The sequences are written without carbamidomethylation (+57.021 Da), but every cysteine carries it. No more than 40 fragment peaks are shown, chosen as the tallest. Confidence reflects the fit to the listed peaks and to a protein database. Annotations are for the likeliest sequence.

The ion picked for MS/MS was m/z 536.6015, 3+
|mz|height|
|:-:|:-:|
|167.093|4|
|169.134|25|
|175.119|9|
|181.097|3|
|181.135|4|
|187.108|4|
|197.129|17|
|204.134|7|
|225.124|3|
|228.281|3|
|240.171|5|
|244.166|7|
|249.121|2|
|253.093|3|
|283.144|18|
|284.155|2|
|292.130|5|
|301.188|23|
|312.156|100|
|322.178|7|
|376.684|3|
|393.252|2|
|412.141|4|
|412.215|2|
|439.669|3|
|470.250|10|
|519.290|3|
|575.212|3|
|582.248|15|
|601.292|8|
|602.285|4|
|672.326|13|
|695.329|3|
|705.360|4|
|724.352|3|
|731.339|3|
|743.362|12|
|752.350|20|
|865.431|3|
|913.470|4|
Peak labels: 175.12 y1 | 470.25 y4 | 601.29 y5 | 672.33 y6 | 743.36 y7 | 913.47 y9 | 412.14 b4 | 582.25 b6 | 695.33 b7 | 752.35 b8 | 376.68 b8(2+) | 865.43 b9 | 167.09 a2
Top hit: HGGCLGLGLAAMGTHR, probability 99%
Modifications: only the fixed ones | Chemical formula: C66H110N24O19S2 | Error: +0.4 ppm | Intensity explained: 29% | Backbone bonds with an ion: 9 of 15 | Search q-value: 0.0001 | Taxon: Bombyx mori | Order taken from the database: H1-C4, L5-G6, G13-H15

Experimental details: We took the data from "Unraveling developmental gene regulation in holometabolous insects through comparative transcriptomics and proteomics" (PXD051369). organism=Bombyx mori. Experimental condition: material: whole animal; time: egg, freshly laid (white); stage: egg. Protein cleavage by trypsin. The mass spectrometer used was Orbitrap Exploris 480, with HCD as the fragmentation method.